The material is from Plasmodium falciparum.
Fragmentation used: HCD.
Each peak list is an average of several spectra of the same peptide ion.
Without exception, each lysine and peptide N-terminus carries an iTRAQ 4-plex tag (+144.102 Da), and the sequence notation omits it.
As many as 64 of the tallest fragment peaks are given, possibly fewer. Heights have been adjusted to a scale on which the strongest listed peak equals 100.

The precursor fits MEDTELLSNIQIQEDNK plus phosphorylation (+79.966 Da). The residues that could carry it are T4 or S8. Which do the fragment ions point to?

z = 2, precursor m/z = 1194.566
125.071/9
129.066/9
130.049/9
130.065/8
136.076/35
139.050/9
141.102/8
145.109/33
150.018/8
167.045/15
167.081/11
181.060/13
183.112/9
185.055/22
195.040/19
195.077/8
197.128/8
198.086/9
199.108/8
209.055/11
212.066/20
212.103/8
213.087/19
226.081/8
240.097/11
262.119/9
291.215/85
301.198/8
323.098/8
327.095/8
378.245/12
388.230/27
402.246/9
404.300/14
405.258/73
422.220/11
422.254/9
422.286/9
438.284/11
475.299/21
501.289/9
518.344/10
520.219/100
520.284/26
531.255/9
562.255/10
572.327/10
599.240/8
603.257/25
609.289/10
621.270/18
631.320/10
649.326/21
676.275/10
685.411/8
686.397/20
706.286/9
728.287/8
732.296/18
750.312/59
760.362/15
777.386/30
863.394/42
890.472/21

Supporting ion data: b4 at 621.270, b5 at 750.312 and b6 at 863.394. Fit: S8, not T4. The peptide is MEDTELLS[Phospho]NIQIQEDNK; the site is S8.

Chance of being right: 99%
Fragment annotation:
145.109,tag ion
291.215,y1
388.230,y2-NH3
405.258,y2
520.219,b3
520.284,y3
603.257,b4-H2O
621.270,b4
631.320,y4-H2O
649.326,y4
732.296,b5-H2O
750.312,b5
760.362,y5-NH3
777.386,y5
863.394,b6
890.472,y6